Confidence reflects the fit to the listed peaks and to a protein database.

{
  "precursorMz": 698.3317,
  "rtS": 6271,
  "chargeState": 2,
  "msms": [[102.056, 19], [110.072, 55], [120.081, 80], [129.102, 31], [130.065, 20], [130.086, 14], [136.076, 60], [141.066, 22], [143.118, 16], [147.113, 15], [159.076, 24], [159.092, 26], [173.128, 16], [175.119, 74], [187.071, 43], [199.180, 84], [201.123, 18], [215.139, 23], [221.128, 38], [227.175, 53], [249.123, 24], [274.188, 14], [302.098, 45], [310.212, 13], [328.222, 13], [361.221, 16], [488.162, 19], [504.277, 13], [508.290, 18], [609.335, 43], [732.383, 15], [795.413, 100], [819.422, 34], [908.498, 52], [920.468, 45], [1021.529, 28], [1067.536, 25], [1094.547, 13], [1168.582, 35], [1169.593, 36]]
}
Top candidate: ADDGEIWTFSVR (confidence 0.99)
Formula: C62H90N16O21; Calculated mass: 1394.6466 Da; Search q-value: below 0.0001; Residues the ladder does not order: A1-D2, G4-E5
Fragment assignments:
102.06,imm(E)
120.08,imm(F)
159.08,a2
159.09,imm(W)
175.12,y1
187.07,b2
221.13,int TF-28
249.12,int TF
274.19,y2
302.10,b3
361.22,y3
488.16,b5
508.29,y4
609.34,y5
795.41,y6
908.50,y7

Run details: Taxon: Glycine max. Conditions of this sample: material: leaf; setting: growth chamber, vermiculite; time: 28 days after planting. Digestion was done with trypsin. Data acquired on Q Exactive HF.